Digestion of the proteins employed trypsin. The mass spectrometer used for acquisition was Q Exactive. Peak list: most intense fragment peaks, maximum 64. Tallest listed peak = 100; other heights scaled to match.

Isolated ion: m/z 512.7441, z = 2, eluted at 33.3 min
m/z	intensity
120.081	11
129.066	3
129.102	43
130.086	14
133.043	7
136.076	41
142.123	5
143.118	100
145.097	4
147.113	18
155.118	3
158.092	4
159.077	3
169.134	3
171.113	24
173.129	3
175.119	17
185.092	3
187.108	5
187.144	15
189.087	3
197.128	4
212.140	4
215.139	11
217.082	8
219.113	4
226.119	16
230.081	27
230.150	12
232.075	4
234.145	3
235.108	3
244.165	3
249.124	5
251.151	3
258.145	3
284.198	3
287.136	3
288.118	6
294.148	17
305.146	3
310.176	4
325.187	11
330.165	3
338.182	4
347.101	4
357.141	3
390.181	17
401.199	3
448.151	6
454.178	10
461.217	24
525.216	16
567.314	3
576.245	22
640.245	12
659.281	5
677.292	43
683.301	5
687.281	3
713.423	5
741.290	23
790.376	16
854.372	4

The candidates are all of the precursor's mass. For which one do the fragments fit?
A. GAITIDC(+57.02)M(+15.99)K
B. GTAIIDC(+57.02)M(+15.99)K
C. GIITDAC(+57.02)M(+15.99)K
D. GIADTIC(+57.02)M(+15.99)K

Result: C, GIITDAC(+57.02)M(+15.99)K.

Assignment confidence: 99%
Peak labels: 143.118 a2, 129.102 y1-H2O, 677.292 y6-CH4SO, 461.217 y4-CH4SO, 171.113 b2, 741.290 y6, 576.245 y5-CH4SO, 147.113 y1, 390.181 y3-CH4SO, 294.148 y2, 525.216 y4, 790.376 y7-CH4SO, 130.086 y1-NH3, 640.245 y5, 230.150 y2-CH4SO, 454.178 y3, 133.043 imm(C(cam)), 448.151 int TDAC(+57.02), 288.118 int TDA, 854.372 y7, 347.101 int DAC(+57.02), 330.165 int ITD, 284.198 b3